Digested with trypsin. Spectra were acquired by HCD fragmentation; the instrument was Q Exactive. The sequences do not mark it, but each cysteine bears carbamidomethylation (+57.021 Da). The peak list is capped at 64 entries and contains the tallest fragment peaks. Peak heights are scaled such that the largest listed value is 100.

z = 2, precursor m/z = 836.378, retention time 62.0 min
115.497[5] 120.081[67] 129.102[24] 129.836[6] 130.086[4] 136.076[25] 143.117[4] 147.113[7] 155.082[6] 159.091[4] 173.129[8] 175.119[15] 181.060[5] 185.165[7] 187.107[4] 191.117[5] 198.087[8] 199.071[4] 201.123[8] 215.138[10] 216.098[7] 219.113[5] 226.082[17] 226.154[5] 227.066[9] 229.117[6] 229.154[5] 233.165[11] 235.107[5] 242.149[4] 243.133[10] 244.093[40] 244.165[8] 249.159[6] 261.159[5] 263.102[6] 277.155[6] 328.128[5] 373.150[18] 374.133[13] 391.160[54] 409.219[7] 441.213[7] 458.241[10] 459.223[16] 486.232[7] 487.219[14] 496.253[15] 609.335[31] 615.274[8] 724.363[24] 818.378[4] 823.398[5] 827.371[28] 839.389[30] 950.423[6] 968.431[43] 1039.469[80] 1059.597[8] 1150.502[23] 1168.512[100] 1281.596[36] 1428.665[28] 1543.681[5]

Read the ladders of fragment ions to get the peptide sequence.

With m/z 836.378 and charge 2+, the precursor has a neutral mass of 1670.741 Da.

y series, C-terminal end first, starting from the mass of water plus a proton (19.018):
y1 175.119: +156.101 = R
y3 409.219: +234.100 = a gap (could be A + Y, or F + S, or H + P, in either order)
y4 496.253: +87.034 = S
y5 609.335: +113.082 = L/I
y6 724.363: +115.028 = D
y7 839.389: +115.026 = D
y8 968.431: +129.042 = E
y9 1039.469: +71.038 = A
y10 1168.512: +129.043 = E
y11 1281.596: +113.084 = L/I
y12 1428.665: +147.069 = F
y13 1543.681: +115.016 = D
Subtracting the last y ion from MH+: 128.07 = Q

Stepping through the b ions from the N-terminus, beginning from a proton (1.007):
b2 244.093: +243.086 = a gap (could be D + Q, or E + N, or G + W, in either order)
b3 391.160: +147.067 = F

These steps get as far as QDFLEAEDDLS<gap 234.100>R, leaving the gaps open. L stands for leucine or isoleucine, which have the same mass.

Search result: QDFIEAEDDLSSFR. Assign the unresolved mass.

SF accounts for the 234.100 gap (calc. 234.100).
The whole peptide comes to 1670.742 Da, against 1670.741 measured.

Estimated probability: 0.99
Labelled peaks: 175.119 y1 +R; 409.219 y3 +SF; 496.253 y4 +S; 609.335 y5 +L; 724.363 y6 +D; 839.389 y7 +D; 968.431 y8 +E; 1039.469 y9 +A; 1168.512 y10 +E; 1281.596 y11 +I; 1428.665 y12 +F; 1543.681 y13 +D; 244.093 b2 +QD; 391.160 b3 +F; 950.423 y8-H2O; 1150.502 y10-H2O; 226.082 b2-H2O; 227.066 b2-NH3; 373.150 b3-H2O; 374.133 b3-NH3; 486.232 b4-H2O; 487.219 b4-NH3; 615.274 b5-H2O; 216.098 a2; 827.371 p-H2O²⁺; 173.129 int(LS-CO); 201.123 int(LS); 215.138 int(IE-CO); 229.117 int(DL); 233.165 int(FI-CO); 235.107 int(SF); 243.133 int(IE); 261.159 int(FI); 263.102 int(DF); 120.081 imm F